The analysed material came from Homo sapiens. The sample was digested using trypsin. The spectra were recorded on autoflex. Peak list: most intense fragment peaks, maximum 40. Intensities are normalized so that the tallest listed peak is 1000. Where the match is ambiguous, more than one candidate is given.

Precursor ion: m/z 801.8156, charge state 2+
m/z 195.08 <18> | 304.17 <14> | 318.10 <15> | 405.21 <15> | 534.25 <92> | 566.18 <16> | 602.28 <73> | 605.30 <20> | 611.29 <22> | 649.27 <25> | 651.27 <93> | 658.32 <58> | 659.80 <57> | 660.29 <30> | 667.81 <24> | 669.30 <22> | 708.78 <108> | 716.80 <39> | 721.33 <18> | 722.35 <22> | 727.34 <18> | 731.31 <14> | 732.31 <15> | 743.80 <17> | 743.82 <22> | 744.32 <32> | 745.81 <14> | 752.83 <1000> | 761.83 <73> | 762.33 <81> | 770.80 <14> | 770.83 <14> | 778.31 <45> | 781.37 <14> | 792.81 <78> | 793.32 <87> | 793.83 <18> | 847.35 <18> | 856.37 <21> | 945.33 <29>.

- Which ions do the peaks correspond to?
  405.21 y3 +TER, 534.25 y4 +E, 649.27 y5 +D, 778.31 y6 +E, 945.33 y7 +S(+79.97), 651.27 y10++ +SRI, 708.78 y11++ +D, 658.32 b6, 847.35 y7-H3PO4, 602.28 y10-H3PO4++, 659.80 y11-H3PO4++, 727.34 b7-H3PO4, 856.37 b8-H3PO4, 752.83 p-H3PO4++, 792.81 p-H2O++, 793.32 p-H2O++ iso1

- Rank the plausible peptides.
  {"ADDSRIS(+79.97)EDETER": 0.98}

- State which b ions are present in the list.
  b6.

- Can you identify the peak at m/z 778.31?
  mz=778.31; ion=y6; description=the last 6 residues (EDETER), charge 1+